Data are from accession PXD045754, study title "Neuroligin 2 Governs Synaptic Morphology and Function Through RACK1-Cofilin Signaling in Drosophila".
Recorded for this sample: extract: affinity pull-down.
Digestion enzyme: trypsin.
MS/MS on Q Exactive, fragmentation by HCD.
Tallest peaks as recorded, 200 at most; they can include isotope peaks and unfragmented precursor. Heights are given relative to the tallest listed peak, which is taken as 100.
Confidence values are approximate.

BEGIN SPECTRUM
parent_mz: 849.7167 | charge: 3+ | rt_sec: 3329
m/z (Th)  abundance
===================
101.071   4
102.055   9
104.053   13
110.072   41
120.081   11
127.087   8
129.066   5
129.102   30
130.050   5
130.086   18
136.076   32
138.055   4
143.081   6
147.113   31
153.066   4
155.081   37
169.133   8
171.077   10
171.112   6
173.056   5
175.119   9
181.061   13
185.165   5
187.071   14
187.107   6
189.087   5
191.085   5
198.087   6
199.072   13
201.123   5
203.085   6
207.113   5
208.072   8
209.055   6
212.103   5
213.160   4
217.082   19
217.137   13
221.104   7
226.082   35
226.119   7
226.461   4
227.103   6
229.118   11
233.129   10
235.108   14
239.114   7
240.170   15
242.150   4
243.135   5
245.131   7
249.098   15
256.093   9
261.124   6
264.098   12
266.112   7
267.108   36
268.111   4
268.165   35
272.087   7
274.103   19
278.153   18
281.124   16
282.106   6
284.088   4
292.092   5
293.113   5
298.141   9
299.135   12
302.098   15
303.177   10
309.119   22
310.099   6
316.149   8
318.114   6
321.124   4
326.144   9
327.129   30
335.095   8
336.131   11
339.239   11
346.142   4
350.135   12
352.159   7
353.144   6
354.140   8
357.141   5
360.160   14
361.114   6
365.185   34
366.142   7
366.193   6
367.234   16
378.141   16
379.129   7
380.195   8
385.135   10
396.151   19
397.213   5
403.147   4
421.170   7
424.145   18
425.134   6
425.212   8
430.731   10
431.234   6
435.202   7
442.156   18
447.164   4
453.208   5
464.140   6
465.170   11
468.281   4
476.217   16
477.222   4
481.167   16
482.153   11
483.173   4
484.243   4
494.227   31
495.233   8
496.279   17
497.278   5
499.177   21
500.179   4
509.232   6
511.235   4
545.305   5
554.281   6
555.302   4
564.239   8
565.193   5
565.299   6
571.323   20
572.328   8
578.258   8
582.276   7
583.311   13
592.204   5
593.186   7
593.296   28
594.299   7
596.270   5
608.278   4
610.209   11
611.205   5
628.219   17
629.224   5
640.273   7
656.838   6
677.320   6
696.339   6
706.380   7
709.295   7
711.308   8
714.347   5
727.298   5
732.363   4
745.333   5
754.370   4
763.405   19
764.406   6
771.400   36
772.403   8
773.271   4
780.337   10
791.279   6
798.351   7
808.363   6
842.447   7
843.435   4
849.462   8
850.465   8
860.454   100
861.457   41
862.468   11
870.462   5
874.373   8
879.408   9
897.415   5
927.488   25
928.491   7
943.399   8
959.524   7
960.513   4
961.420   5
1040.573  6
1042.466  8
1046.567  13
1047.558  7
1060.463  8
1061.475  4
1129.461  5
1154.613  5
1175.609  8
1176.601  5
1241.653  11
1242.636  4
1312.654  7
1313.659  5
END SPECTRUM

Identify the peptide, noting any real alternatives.
[-17.0265]-QNTDGEYAMLEHESVPGIVESMK - 0.99

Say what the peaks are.
101.071 is imm. Q | 102.055 is imm. E | 104.053 is imm. M | 110.072 is imm. H | 127.087 is int(PG-28) | 129.102 is y1-18 | 130.086 is y1-17 | 136.076 is imm. Y | 147.113 is y1 | 155.081 is int(PG) | 171.112 is int(GI) | 173.056 is int(DG) | 185.165 is int(IV-28) | 187.071 is int(GE) | 187.107 is int(SV) | 189.087 is int(TD-28) | 198.087 is a2 | 199.072 is int(TD-18) | 201.123 is int(VE-28) | 203.085 is int(AM) | 207.113 is int(YA-28) | 208.072 is b2-18 | 209.055 is b2-17 | 213.160 is int(IV) | 217.082 is int(TD) | 217.137 is int(ML-28) | 226.082 is b2 | 229.118 is int(VE) | 235.108 is int(YA) | 239.114 is int(EH-28) | 243.135 is int(LE) | 245.131 is int(ML) | 249.098 is int(EH-18) | 256.093 is int(TDG-18) | 261.124 is y2-17 | 267.108 is int(EH) | 268.111 is int(EH) M+1 | 268.165 is int(PGI) | 274.103 is int(TDG) | 278.153 is y2 | 284.088 is int(DGE-18) | 293.113 is int(EY) | 298.141 is int(ESV-18) | 299.135 is a3 | 302.098 is int(DGE) | 309.119 is b3-18 | 310.099 is b3-17 | 316.149 is int(ESV) | 327.129 is b3 | 336.131 is int(HES-18) | 350.135 is int(GEY) | 354.140 is int(HES) | 365.185 is y3 | 367.234 is int(VPGI) | 378.141 is int(EHE-18) | 380.195 is int(LEH) | 396.151 is int(EHE) | 403.147 is int(TDGE) | 421.170 is int(GEYA) | 424.145 is b4-18 | 425.134 is b4-17 | 430.731 is y8(2+) | 431.234 is y8(2+) M+1 | 442.156 is b4 | 453.208 is int(HESV) | 476.217 is y4-18 | 477.222 is y4-18 M+1 | 481.167 is b5-18 | 482.153 is b5-17 | 494.227 is y4 | 495.233 is y4 M+1 | 496.279 is int(PGIVE) | 497.278 is int(PGIVE) M+1 | 499.177 is b5 | 500.179 is b5 M+1 | 509.232 is int(LEHE) | 511.235 is int(MLEH) | 583.311 is int(PGIVES) | 593.296 is y5 | 594.299 is y5 M+1 | 610.209 is b6-18 | 628.219 is b6 | 629.224 is b6 M+1 | 706.380 is y6 | 763.405 is y7 | 764.406 is y7 M+1 | 773.271 is b7-18 | 791.279 is b7 | 842.447 is y8-18 | 843.435 is y8-17 | 860.454 is y8 | 861.457 is y8 M+1 | 862.468 is y8 M+2 | 959.524 is y9 | 1312.654 is y12 | 1313.659 is y12 M+1